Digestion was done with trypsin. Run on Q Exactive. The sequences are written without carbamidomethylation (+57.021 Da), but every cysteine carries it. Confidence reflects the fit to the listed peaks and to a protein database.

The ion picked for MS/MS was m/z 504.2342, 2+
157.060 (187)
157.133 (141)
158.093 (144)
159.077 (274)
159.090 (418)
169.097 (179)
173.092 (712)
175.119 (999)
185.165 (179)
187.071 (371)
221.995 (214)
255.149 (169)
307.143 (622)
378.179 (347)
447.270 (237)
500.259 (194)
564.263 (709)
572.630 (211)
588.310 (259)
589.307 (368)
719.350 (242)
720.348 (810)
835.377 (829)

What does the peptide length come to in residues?
The peptide has 9 residues.

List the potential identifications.
TADGVWACK
Match confidence: very high, 99%
Not ruled out: -

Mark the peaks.
159.077: internal-AD-CO | 159.090: imm(W) | 173.092: b2 | 187.071: internal-AD | 307.143: y2 | 378.179: y3 | 564.263: y4 | 720.348: y6 | 835.377: y7